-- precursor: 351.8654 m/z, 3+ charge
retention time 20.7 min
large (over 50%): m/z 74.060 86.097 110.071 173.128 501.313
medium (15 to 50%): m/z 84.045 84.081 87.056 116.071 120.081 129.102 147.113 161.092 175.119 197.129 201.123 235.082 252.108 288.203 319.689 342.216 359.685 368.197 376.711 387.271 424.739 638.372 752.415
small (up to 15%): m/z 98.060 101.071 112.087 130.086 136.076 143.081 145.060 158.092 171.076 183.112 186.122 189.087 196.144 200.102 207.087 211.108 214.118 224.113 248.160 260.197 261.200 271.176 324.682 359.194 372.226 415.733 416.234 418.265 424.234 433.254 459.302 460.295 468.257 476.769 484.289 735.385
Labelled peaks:
m/z 175.119: y1
m/z 288.203: y2
m/z 387.271: y3
m/z 501.313: y4
m/z 638.372: y5
m/z 319.689: y5²⁺
m/z 752.415: y6
m/z 376.711: y6²⁺
m/z 433.254: y7²⁺
m/z 476.769: y8²⁺
m/z 189.087: b2
m/z 158.092: y1-NH3
m/z 271.176: y2-NH3
m/z 484.289: y4-NH3
m/z 735.385: y6-NH3
m/z 368.197: y6-NH3²⁺
m/z 424.739: y7-NH3²⁺
m/z 468.257: y8-NH3²⁺
m/z 171.076: b2-H2O
m/z 74.060: a1
m/z 161.092: a2
m/z 173.128: internal SL-CO
m/z 183.112: internal SL-H2O
m/z 186.122: internal NV-CO
m/z 201.123: internal SL
m/z 214.118: internal NV
m/z 224.113: internal NH-CO
m/z 252.108: internal NH
m/z 86.097: Imm-L/I
m/z 87.056: Imm-N
m/z 110.071: Imm-H
m/z 112.087: Imm-R-NH3
Proposed peptides:
  TSLNHNVIR 99%
Mods: none
Molecular formula: C44H76N16O14
Theoretical neutral mass: 1052.5727 Da
Precursor error: +1.6 ppm
Bonds covered: 8 of 8
From protein: Uncharacterized protein (MEDL_18151, A0A8S3R3D8)
Protein's organism: Mytilus edulis
Neutral mass: 1052.574 Da
Order not fixed by the main ion series: none

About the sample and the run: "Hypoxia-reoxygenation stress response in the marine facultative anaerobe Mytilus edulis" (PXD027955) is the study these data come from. Sample from Mytilus edulis. The protein sample was treated with trypsin for digestion. MS used: Q Exactive.